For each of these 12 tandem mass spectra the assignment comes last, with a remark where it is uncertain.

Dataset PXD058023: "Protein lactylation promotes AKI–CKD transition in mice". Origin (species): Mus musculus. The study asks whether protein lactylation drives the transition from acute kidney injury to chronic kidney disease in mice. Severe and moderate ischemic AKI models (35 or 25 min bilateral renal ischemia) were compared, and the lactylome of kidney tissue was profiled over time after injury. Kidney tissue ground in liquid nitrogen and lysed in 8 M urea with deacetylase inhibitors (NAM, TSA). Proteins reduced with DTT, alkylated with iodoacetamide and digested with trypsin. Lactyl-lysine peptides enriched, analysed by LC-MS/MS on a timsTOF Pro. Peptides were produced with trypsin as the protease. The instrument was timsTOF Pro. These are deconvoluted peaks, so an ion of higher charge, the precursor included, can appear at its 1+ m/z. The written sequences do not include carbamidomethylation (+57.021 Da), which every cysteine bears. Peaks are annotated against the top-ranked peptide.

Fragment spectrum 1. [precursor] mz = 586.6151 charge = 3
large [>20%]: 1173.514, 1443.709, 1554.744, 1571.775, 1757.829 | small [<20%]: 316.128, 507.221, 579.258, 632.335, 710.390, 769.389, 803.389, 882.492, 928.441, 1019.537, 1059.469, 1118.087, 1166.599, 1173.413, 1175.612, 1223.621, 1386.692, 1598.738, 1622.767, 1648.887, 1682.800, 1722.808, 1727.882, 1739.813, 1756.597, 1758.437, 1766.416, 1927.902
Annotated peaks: {"632.335": "y(5)+", "769.389": "y(6)+", "882.492": "y(7)+", "1019.537": "y(8)+", "1166.599": "y(9)+", "1223.621": "y(10)+", "1386.692": "y(11)+", "1443.709": "y(12)+", "1571.775": "y(13)+", "1554.744": "y(13)-NH3+", "1682.800": "y(14)-H2O+", "1757.829": "precursor+"}
Assignment: GEQGYGFHLHGEK[hydroxyisobutyryl]GR
Match confidence: likely, 80%
Also possible: something else (long shot, 20%)

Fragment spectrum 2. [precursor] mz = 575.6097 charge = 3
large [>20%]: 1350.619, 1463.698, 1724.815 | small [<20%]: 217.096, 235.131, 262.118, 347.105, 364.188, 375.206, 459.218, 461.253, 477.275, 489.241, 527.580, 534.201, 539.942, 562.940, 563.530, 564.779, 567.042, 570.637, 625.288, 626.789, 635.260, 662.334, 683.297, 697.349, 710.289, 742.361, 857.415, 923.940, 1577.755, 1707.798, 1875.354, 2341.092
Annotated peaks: {"1350.619": "y(11)+", "1463.698": "y(12)+", "1577.755": "y(13)+", "262.118": "b(2)+", "375.206": "b(3)+", "625.288": "b(11)++", "459.218": "b(4)-NH3+", "1724.815": "precursor+", "364.188": "TYV internal", "477.275": "LTYV internal"}
Assignment: FNLTYVSHDGDDK[hydroxyisobutyryl]K
Match confidence: long shot, 30%
Also possible: FNLTYVSHDGDDKK[hydroxyisobutyryl] (long shot, 10%); something else (toss-up, 60%)

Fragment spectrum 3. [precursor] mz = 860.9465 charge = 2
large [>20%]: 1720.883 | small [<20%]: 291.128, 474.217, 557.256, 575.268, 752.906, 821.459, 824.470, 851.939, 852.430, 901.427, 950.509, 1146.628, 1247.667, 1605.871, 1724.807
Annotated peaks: {"821.459": "y(7)+", "950.509": "y(8)+", "1146.628": "y(10)+", "1247.667": "y(11)+", "752.906": "y(13)++", "1605.871": "y(14)+", "474.217": "b(4)+", "575.268": "b(5)+", "557.256": "b(5)-H2O+", "851.939": "precursor-H2O++", "852.430": "precursor-NH3++", "1720.883": "precursor+"}
Assignment: DTGK[Lactyl]TPVEPEVAIHR
Match confidence: toss-up, 40%
Also possible: something else (toss-up, 60%)

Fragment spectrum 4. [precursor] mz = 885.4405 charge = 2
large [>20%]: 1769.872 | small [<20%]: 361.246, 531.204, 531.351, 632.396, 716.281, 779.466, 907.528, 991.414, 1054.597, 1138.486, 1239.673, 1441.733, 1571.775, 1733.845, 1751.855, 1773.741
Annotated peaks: {"361.246": "y(2)+", "531.351": "y(4)+", "632.396": "y(5)+", "779.466": "y(6)+", "907.528": "y(7)+", "1054.597": "y(8)+", "1239.673": "y(10)+", "1441.733": "y(12)+", "531.204": "b(6)+", "716.281": "b(8)+", "991.414": "b(10)+", "1138.486": "b(11)+", "1769.872": "precursor+"}
Assignment: AGAESDGQFQFTGIK[hydroxyisobutyryl]K
Match confidence: very likely, 90%
Also possible: -
Mods: hydroxyisobutyrylation on K15
Chemical formula: C78H120N20O27
Error: +1.8 ppm

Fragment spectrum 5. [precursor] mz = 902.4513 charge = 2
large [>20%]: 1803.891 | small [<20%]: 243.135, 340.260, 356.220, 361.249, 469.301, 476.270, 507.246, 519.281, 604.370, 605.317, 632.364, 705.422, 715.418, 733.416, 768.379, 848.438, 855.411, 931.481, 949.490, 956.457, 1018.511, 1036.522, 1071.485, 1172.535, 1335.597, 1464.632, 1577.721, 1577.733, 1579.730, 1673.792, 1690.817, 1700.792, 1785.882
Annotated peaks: {"361.249": "y(2)+", "476.270": "y(3)+", "605.317": "y(4)+", "768.379": "y(5)+", "855.411": "y(6)+", "956.457": "y(7)+", "1071.485": "y(8)+", "1172.535": "y(9)+", "1335.597": "y(10)+", "1464.632": "y(11)+", "1577.721": "y(12)+", "1690.817": "y(13)+", "340.260": "b(3)+", "469.301": "b(4)+", "632.364": "b(5)+", "733.416": "b(6)+", "848.438": "b(7)+", "949.490": "b(8)+", "1036.522": "b(9)+", "1673.792": "y(13)-NH3+", "931.481": "b(8)-H2O+", "1018.511": "b(9)-H2O+", "604.370": "a(5)+", "705.422": "a(6)+", "1803.891": "precursor+", "243.135": "LE internal", "356.220": "LLE internal", "507.246": "LEYT internal", "519.281": "LLEY internal"}
Assignment: LLLEYTDTSYEDK[hydroxyisobutyryl]K
Match confidence: very likely, 90%
Also possible: -
Mods: hydroxyisobutyrylation on K13
Chemical formula: C81H126N16O30
Error: +3.0 ppm

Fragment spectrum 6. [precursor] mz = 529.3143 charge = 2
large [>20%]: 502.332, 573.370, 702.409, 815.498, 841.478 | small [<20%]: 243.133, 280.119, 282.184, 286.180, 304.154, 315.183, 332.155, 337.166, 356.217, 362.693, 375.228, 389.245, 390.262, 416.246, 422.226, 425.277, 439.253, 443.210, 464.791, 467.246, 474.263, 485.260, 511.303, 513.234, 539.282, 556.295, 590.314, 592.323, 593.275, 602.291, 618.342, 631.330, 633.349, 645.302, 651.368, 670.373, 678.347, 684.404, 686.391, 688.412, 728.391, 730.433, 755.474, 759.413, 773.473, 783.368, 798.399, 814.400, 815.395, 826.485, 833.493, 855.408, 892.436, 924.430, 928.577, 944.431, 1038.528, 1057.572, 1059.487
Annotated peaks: {"389.245": "y(2)+", "502.332": "y(3)+", "573.370": "y(4)+", "702.409": "y(5)+", "815.498": "y(6)+", "928.577": "y(7)+", "464.791": "y(7)++", "243.133": "b(2)+", "356.217": "b(3)+", "485.260": "b(4)+", "556.295": "b(5)+", "684.404": "y(5)-H2O+", "467.246": "b(4)-H2O+", "651.368": "b(6)-H2O+"}
Assignment: ELLEAIK[hydroxyisobutyryl]R
Match confidence: very likely, 90%
Also possible: -
Mods: hydroxyisobutyrylation on K7
Chemical formula: C47H84N12O15
Error: -3.6 ppm

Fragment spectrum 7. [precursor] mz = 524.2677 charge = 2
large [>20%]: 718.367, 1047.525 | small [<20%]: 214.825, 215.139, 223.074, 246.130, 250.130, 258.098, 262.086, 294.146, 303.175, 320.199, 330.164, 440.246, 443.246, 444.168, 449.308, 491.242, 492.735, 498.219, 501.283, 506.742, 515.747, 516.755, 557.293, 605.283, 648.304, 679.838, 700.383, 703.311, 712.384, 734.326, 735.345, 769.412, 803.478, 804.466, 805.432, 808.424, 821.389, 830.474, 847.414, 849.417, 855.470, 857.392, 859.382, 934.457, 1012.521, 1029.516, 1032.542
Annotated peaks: {"303.175": "y(2)+", "491.242": "y(4)+", "605.283": "y(5)+", "718.367": "y(6)+", "847.414": "y(7)+", "330.164": "b(2)+", "443.246": "b(3)+", "557.293": "b(4)+", "515.747": "precursor-NH3++", "1047.525": "precursor+"}
Assignment: K[Lactyl]ELNMGQR
Match confidence: likely, 75%
Also possible: something else (long shot, 25%)

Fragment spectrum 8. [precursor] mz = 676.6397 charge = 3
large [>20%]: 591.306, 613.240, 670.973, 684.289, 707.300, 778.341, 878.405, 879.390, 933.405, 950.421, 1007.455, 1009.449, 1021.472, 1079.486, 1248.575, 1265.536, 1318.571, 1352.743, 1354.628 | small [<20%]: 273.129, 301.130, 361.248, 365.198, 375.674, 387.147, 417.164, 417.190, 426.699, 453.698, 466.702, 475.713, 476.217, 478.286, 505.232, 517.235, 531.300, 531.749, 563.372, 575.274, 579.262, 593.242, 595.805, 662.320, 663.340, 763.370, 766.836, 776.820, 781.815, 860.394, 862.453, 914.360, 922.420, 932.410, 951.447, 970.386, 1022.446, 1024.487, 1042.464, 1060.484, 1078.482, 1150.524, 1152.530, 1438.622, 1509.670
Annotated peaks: {"361.248": "y(2)+", "591.306": "y(4)+", "763.370": "y(6)+", "878.405": "y(7)+", "1007.455": "y(8)+", "1078.482": "y(9)+", "575.274": "y(10)++", "707.300": "b(5)+", "778.341": "b(6)+", "879.390": "b(7)+", "950.421": "b(8)+", "475.713": "b(8)++", "1021.472": "b(9)+", "1150.524": "b(10)+", "1265.536": "b(11)+", "776.820": "b(14)++", "860.394": "y(7)-H2O+", "1060.484": "y(9)-H2O+", "932.410": "b(8)-H2O+", "933.405": "b(8)-NH3+", "466.702": "b(8)-H2O++", "670.973": "precursor-NH3+++", "417.164": "AEDT internal", "476.217": "b(8)++ M+1"}
Assignment: YREEEATAAEDTADDK[hydroxyisobutyryl]K
Match confidence: very likely, 90%
Also possible: -
Mods: hydroxyisobutyrylation on K16
Chemical formula: C83H130N22O37
Error: +0.3 ppm

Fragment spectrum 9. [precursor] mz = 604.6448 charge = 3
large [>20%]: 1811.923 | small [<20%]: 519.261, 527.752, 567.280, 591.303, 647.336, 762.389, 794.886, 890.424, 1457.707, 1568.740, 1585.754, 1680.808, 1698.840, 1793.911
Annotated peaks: {"519.261": "y(4)+", "890.424": "y(7)+", "1457.707": "y(11)+", "1585.754": "y(12)+", "1698.840": "y(13)+", "647.336": "b(10)++", "1568.740": "y(12)-NH3+", "1680.808": "y(13)-H2O+", "1811.923": "precursor+"}
Assignment: LLQDHTK[hydroxyisobutyryl]EELDAWK
Match confidence: toss-up, 40%
Also possible: something else (toss-up, 60%)

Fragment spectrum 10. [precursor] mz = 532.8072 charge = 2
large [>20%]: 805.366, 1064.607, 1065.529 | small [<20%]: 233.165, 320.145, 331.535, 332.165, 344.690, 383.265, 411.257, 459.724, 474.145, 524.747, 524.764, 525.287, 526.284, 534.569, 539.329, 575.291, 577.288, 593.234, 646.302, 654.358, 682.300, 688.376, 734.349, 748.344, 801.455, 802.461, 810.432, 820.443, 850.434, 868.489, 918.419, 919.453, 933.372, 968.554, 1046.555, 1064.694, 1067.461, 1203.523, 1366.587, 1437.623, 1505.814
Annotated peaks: {"539.329": "y(5)+", "654.358": "y(6)+", "868.489": "y(7)+", "411.257": "b(3)+", "526.284": "b(4)+", "383.265": "a(3)+", "1064.607": "precursor+"}
Assignment: PVK[hydroxyisobutyryl]DPPLGR
Match confidence: toss-up, 40%
Also possible: something else (toss-up, 60%)

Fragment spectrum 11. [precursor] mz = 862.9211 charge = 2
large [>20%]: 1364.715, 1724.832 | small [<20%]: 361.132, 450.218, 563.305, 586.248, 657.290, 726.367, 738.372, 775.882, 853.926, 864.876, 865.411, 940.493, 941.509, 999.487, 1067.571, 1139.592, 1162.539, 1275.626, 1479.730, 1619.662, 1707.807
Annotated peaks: {"450.218": "y(4)+", "563.305": "y(5)+", "726.367": "y(6)+", "940.493": "y(7)+", "1139.592": "y(9)+", "1364.715": "y(11)+", "1479.730": "y(12)+", "775.882": "y(13)++", "361.132": "b(4)+", "586.248": "b(6)+", "657.290": "b(7)+", "999.487": "b(9)+", "1162.539": "b(10)+", "1275.626": "b(11)+", "853.926": "precursor-H2O++", "1724.832": "precursor+"}
Assignment: SSADPQAQK[hydroxyisobutyryl]YISESK
Match confidence: very likely, 90%
Also possible: -
Mods: hydroxyisobutyrylation on K9
Chemical formula: C73H117N19O29
Error: +0.7 ppm

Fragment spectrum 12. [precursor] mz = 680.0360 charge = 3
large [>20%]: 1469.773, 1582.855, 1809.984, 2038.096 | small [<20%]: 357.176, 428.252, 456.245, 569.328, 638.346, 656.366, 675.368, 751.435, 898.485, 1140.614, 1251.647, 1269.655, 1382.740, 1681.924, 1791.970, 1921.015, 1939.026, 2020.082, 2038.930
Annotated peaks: {"1140.614": "y(8)+", "1269.655": "y(9)+", "1382.740": "y(10)+", "1469.773": "y(11)+", "1582.855": "y(12)+", "1681.924": "y(13)+", "1809.984": "y(14)+", "1939.026": "y(15)+", "357.176": "b(3)+", "456.245": "b(4)+", "569.328": "b(5)+", "656.366": "b(6)+", "898.485": "b(8)+", "1251.647": "y(9)-H2O+", "1791.970": "y(14)-H2O+", "1921.015": "y(15)-H2O+", "638.346": "b(6)-H2O+", "751.435": "b(7)-H2O+", "428.252": "a(4)+", "2038.096": "precursor+"}
Assignment: VEQVLSLEPQHELK[hydroxyisobutyryl]FR
Match confidence: very likely, 85%
Also possible: something else (long shot, 15%)
Mods: hydroxyisobutyrylation on K14
Chemical formula: C92H148N24O28
Error: -1.6 ppm